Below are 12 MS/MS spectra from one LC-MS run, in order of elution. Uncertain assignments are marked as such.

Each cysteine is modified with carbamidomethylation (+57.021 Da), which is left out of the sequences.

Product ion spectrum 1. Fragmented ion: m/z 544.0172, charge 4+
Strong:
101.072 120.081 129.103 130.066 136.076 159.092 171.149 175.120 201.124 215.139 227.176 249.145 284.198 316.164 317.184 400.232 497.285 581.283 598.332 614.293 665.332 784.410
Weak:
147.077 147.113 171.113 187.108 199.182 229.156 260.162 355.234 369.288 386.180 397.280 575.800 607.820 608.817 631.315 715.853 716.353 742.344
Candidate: DLRNDQTDSNTKWTPPQR at M+1
How sure: 0.99
Peak labels: 497.29: y4, 201.12: a2, 784.41: y6, 598.33: y5, 400.23: y3, 159.09: Imm-W, 614.29: b5, 101.07: Imm-Q, 175.12: y1, 249.15: y4²⁺, 665.33: y11²⁺, 716.35: y12²⁺ 13C, 742.34: b6, 607.82: y10²⁺, 715.85: y12²⁺, 386.18: internal RND

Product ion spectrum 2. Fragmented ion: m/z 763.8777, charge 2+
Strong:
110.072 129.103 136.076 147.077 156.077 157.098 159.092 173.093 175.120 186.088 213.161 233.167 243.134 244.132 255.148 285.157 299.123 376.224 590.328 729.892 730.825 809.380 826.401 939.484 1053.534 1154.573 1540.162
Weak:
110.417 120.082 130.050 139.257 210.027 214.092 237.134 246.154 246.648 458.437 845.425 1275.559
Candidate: VGSETNIQDNTLVH
How sure: 0.99
Peak labels: 156.08: y1, 129.10: a2, 110.07: Imm-H, 826.40: y7, 244.13: b3, 939.48: y8, 157.10: b2, 1053.53: y9, 255.15: y2, 1154.57: y10, 809.38: y7-NH3, 237.13: y2-H2O

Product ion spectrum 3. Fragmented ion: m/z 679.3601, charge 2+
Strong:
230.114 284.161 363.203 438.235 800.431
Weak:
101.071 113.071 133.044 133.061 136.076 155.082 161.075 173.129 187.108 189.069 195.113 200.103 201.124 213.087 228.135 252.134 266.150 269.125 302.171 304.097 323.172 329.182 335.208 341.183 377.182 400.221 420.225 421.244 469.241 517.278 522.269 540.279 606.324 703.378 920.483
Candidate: TVQASAPPPAPGPPA
How sure: 0.99
Peak labels: 284.16: y3, 230.11: internal ASA, 438.24: y5, 363.20: internal APPP, 800.43: y9, 703.38: y8, 517.28: internal PPPAPG, 155.08: internal PG, 187.11: y2, 341.18: y4, 329.18: b3, 101.07: Imm-Q, 540.28: b6-H2O, 252.13: internal PGP, 266.15: y3-H2O, 201.12: b2, 200.10: internal QA, 173.13: a2, 420.23: internal PPAPG, 195.11: internal PP, 323.17: y4-H2O, 469.24: b5-H2O, 920.48: b10, 606.32: y7, 400.22: b4, 228.14: internal VQ

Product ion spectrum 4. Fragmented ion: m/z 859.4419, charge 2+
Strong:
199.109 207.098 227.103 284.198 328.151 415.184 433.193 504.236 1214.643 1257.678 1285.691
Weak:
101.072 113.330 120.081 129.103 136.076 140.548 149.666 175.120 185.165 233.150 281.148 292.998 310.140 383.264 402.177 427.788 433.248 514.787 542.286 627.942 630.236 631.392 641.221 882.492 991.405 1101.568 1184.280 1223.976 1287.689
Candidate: LVERPQNYTLAPETS
How sure: 0.85
Peak labels: 1285.69: b11, 433.19: y4, 227.10: internal PE, 328.15: internal PET, 415.18: y4-H2O, 199.11: internal PE-CO, 1214.64: b10, 207.10: y2, 504.24: y5, 185.17: a2, 1101.57: b9, 310.14: internal PET-H2O, 101.07: Imm-Q, 542.29: b9-H2O²⁺, 136.08: Imm-Y

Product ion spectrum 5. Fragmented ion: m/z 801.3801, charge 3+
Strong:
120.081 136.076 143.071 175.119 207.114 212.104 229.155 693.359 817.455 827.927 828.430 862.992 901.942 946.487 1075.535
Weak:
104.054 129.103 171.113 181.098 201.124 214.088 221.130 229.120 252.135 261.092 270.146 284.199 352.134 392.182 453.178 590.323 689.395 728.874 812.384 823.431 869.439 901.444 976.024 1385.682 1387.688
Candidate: MGYTFM(ox)PTAPNVEEGAVEASKR at M+1
How sure: 0.99
Peak labels: 828.43: y16²⁺ 13C, 827.93: y16²⁺, 136.08: Imm-Y, 817.46: y8, 175.12: y1, 693.36: y13²⁺, 946.49: y9, 1075.54: y10, 120.08: Imm-F, 901.94: y17²⁺ 13C, 212.10: internal PN, 104.05: Imm-M, 728.87: y14²⁺, 590.32: y5, 229.12: internal VE, 869.44: y17-CH4SO²⁺, 689.40: y6, 252.14: internal PTA-H2O, 201.12: internal VE-CO, 901.44: y17²⁺, 453.18: b4, 171.11: internal AV, 270.15: internal PTA, 352.13: b3

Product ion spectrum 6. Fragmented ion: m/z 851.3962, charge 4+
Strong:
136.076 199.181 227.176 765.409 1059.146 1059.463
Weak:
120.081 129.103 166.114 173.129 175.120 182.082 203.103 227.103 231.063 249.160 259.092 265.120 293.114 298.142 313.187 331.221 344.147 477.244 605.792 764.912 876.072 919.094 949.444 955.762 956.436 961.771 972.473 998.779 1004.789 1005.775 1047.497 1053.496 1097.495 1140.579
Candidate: IIYEEEEEEILDERNATDLEQYSGSDRR at M+1
How sure: 0.65
Close rivals: IIYEEEEEEILDERN(deam)ATDLEQYSGSDRR (0.20)
The 1 Da shift has two readings: isotope or deamidation.
Peak labels for the first candidate: 199.18: a2, 1059.15: y26³⁺, 136.08: Imm-Y, 227.18: b2, 1004.79: y25³⁺, 605.79: y10²⁺, 961.77: y24³⁺, 265.12: internal YE-CO, 293.11: internal YE, 1097.50: y9, 175.12: y1, 166.11: y2²⁺, 331.22: y2, 259.09: internal EE

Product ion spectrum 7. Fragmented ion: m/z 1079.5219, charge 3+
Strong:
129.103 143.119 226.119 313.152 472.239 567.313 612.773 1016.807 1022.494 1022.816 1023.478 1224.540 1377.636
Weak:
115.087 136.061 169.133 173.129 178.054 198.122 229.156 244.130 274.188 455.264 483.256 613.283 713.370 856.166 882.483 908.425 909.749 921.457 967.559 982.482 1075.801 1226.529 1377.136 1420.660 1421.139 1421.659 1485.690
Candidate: GLPQSPLGSSIDSEKVSSEIPSYEEESEVR at M+1
How sure: 0.60
Peak labels: 1224.54: y10, 313.15: internal PQS, 612.77: y10²⁺, 1377.64: y25²⁺ 13C, 143.12: a2, 483.26: b5, 1377.14: y25²⁺, 274.19: y2, 1420.66: y26²⁺, 455.26: a5

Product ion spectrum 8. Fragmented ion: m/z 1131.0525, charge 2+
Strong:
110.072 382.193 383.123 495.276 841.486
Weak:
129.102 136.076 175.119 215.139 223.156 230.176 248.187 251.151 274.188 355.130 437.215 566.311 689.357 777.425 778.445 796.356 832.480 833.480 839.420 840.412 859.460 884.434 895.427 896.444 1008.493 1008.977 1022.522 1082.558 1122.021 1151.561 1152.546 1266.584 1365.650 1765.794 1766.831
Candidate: MLHLADDVVDEYGLSQAEVR at M+1
How sure: 0.99
Peak labels: 382.19: b3, 110.07: Imm-H, 495.28: b4, 1008.49: y18²⁺, 895.43: b8, 689.36: y6, 1765.79: y16, 796.36: b7, 566.31: b5, 251.15: internal LH, 175.12: y1, 1365.65: y12, 1266.58: y11, 1151.56: y10, 859.46: y8, 1022.52: y9, 274.19: y2, 223.16: internal LH-CO, 1122.02: prec-NH3²⁺, 437.22: internal HLAD, 136.08: Imm-Y

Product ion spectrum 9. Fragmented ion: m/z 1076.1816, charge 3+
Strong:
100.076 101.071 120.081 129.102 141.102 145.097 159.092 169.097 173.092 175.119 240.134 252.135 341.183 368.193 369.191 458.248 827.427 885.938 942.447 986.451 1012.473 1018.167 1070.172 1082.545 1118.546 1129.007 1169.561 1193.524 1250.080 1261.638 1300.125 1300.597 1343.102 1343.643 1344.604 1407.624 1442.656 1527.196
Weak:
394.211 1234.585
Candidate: ATPAAQSVLEEEDDDGRGTLSPAWAAQPWR at M+2
How sure: 0.85
Peak labels: 240.13: internal PAA, 1250.08: y22²⁺, 827.43: y15²⁺, 1129.01: y20²⁺, 1193.52: y21²⁺, 145.10: a2, 341.18: b4, 1343.10: y24²⁺, 942.45: y17²⁺, 101.07: Imm-Q, 173.09: b2, 175.12: y1, 1082.55: y9, 1442.66: y26²⁺, 1169.56: y10, 159.09: Imm-W, 252.14: b3-H2O, 458.25: y3, 394.21: b5-H2O

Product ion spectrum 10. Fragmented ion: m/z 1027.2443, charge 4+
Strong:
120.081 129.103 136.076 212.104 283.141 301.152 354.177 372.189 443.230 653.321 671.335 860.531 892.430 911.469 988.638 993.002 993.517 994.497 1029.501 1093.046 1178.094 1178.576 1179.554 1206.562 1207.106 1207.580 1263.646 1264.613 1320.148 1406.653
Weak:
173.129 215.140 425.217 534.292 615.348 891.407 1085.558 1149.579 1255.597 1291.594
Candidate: AASAAADLGFNGCCVLNGGLEAYGGDVSSSEDKPLKFLSR at M+2
How sure: 0.80
Close rivals: AASAAADLGFN(deam)GCCVLNGGLEAYGGDVSSSEDKPLKFLSR at M+1 (0.10)
The 1 Da shift has two readings: isotope or deamidation.
Peak labels for the first candidate: 911.47: y17²⁺, 993.00: y18²⁺, 1093.05: y20²⁺, 1263.65: y24²⁺, 136.08: Imm-Y, 1320.15: y25²⁺, 671.34: b8, 120.08: Imm-F, 283.14: b4-H2O, 1178.09: y22²⁺, 860.53: y7, 653.32: b8-H2O, 301.15: b4, 443.23: b6, 988.64: y8, 212.10: b3-H2O, 354.18: b5-H2O, 372.19: b5, 1149.58: y21²⁺, 425.22: b6-H2O

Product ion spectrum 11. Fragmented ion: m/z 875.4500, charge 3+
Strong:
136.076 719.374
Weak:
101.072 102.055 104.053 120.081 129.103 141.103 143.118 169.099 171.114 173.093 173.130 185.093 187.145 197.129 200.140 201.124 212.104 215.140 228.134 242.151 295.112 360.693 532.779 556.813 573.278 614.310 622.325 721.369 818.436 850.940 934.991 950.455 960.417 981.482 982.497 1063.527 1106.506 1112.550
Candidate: TLPNPLVEDGQLYAMYVPPYSQK at M+1
How sure: 0.50
Close rivals: TLPN(deam)PLVEDGQLYAMYVPPYSQK (0.05)
The 1 Da shift has two readings: isotope or deamidation.
Peak labels for the first candidate: 719.37: y6, 136.08: Imm-Y, 212.10: internal PN, 129.10: y1-H2O, 818.44: y7, 215.14: b2, 104.05: Imm-M, 721.37: y12-H2O²⁺, 187.15: a2, 242.15: internal QL, 173.09: y3-NH3²⁺, 102.06: Imm-E, 101.07: Imm-Q, 1112.55: y9, 197.13: b2-H2O, 622.33: y5, 295.11: internal MY

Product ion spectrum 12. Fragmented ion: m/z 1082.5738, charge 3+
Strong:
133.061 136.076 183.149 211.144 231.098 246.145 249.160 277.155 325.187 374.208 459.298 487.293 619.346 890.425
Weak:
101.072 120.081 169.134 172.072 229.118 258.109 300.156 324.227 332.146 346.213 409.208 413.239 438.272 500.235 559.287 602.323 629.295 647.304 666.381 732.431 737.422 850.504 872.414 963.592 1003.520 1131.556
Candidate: TETPAFSGVLQFEQEPVQILDALLPLYLN
How sure: 0.90
Peak labels: 619.35: y5, 374.21: internal PLY, 211.14: internal LP, 133.06: y1, 246.15: y2, 325.19: internal PVQ, 487.29: internal LPLY, 136.08: Imm-Y, 183.15: internal LP-CO, 277.16: internal LY, 249.16: internal LY-CO, 890.43: b9, 231.10: b2, 409.21: y3, 732.43: y6, 332.15: b3, 647.30: b6, 666.38: internal PVQILD, 872.41: b9-H2O, 1003.52: b10, 229.12: y2-NH3, 101.07: Imm-Q, 120.08: Imm-F, 438.27: internal PVQI, 300.16: internal LDA, 413.24: internal ILDA, 500.24: b5, 559.29: internal PAFSGV, 629.30: b6-H2O, 602.32: y5-NH3, 258.11: internal EQ, 324.23: internal LLP

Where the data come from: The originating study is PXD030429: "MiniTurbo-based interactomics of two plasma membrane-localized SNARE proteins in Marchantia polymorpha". The sample was obtained from Marchantia polymorpha. The study sets up miniTurbo-based proximity biotin labelling in the liverwort Marchantia polymorpha, using the plasma membrane SNARE proteins MpSYP12A and MpSYP13B as baits. Streptavidin pulldowns are compared with a Myc co-immunoprecipitation approach to identify candidate interactors of each SNARE. Streptavidin or Myc-Trap pulldown, on-bead trypsin digestion, stage-tip desalting; nanoLC C18 (EASY-nLC) coupled to Q Exactive (Plus), DDA Top10/Top15 HCD. Digested with trypsin. Data were collected with HCD fragmentation on Q Exactive.